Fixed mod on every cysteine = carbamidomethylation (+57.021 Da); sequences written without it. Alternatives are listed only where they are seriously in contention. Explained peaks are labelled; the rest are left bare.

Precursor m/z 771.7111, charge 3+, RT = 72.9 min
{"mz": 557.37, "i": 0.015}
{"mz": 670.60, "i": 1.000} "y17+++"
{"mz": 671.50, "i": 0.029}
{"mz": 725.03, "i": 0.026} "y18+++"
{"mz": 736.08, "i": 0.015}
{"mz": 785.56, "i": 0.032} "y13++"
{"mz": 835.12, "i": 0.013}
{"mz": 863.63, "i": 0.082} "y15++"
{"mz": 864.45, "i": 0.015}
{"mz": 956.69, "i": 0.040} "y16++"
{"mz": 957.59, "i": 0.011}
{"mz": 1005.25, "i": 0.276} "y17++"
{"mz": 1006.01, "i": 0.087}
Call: [Formyl]-LYPWGVVEVENPEHNDFLK
Probability correct: 35%
Runners-up: none close

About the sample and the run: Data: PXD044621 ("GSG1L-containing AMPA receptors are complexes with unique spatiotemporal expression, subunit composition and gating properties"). Source species: Rattus norvegicus. The study characterises AMPA receptor complexes containing the auxiliary subunit GSG1L in rat brain. GSG1L-containing complexes were affinity purified from solubilized brain membranes of wild-type rats with three anti-GSG1L antibodies, with GSG1L knockout brain as negative control, and co-purified proteins were quantified by LC-MS/MS. Sample conditions: material: brain membranes; extract: affinity purified protein complexes, in-gel tryptic digest. Protease: trypsin. Instrument used: LTQ Orbitrap Elite. Fragments were measured at unit resolution, so match them within 0.5 m/z.